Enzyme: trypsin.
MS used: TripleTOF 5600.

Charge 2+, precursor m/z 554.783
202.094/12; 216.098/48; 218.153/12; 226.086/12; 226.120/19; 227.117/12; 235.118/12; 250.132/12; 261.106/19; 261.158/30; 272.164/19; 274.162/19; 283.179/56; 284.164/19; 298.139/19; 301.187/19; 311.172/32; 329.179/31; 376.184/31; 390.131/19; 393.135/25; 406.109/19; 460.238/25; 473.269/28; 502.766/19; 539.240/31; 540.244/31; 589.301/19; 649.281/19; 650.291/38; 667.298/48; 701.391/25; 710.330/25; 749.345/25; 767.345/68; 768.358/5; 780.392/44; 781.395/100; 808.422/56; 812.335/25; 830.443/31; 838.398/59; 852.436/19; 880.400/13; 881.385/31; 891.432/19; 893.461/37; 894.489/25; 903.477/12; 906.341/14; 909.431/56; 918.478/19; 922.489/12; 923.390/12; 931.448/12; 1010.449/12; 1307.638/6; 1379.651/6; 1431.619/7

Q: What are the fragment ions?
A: y2 261.158; y3 376.184; y4 539.240; y5 667.298; y6 780.392; y7 893.461; b3 216.098; b4 329.179; b4-18 311.172; a4 301.187

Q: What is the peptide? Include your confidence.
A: GGTLIQYDNK
Probability correct: 99%

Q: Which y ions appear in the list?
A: y2, y3, y4, y5, y6 and y7.

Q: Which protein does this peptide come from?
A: UTP--glucose-1-phosphate uridylyltransferase (UGP2, A0A8K9Y5P4), residues 312 to 321 (other genes whose proteins hold it: 1).